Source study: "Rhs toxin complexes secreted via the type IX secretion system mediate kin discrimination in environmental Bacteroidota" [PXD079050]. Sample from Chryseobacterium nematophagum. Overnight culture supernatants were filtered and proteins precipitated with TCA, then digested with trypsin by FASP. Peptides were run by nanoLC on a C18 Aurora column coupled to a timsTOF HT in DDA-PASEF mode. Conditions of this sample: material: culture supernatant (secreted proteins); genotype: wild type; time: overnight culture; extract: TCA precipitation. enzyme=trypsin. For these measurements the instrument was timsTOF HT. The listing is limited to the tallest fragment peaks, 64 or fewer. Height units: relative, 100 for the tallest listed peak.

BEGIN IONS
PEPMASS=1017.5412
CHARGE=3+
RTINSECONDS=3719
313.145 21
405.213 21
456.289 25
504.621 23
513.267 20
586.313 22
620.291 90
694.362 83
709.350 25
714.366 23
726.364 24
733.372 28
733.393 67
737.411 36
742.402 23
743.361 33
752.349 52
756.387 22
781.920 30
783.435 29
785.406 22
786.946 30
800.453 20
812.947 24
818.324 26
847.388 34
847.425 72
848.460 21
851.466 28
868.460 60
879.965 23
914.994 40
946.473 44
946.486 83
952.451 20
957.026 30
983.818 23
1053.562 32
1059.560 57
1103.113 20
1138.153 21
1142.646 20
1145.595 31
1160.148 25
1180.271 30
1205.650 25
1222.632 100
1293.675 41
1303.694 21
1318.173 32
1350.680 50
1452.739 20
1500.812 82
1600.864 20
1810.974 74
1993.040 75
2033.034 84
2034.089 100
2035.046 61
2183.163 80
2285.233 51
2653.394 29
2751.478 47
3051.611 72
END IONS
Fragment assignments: 620.291 is y6 | 733.372 is y7 +I | 847.425 is y8 +N | 946.486 is y9 +V | 1059.560 is y10 +L | 1222.632 is y11 +Y | 1293.675 is y12 +A | 1350.680 is y13 +G | 726.364 is y14++ +T | 2183.163 is y20 | 1205.650 is y22++ +QV | 2751.478 is y25 +VNQ | 513.267 is b5 | 868.460 is b8 +QQV | 694.362 is b12++ | 1500.812 is b13 +L | 800.453 is b14++ +V | 914.994 is b17++ +TGA | 1452.739 is b27++ | 1318.173 is y24-NH3++ | 752.349 is b7-NH3 | 742.402 is b13-NH3++ | 1810.974 is b17-H2O | 405.213 is int. GAYL
Proposed sequence: EGIVNQQVYLKN(deam)LVTGAYLVNITDEAGK, 85%; or EGIVNQQ(deam)VYLKNLVTGAYLVNITDEAGK, 5%
Localization is not certain.
Elemental formula: C136H220N34O45
Monoisotopic mass: 3049.5972 Da
Protein's organism: Chryseobacterium nematophagum
Observed mass: 3049.602 Da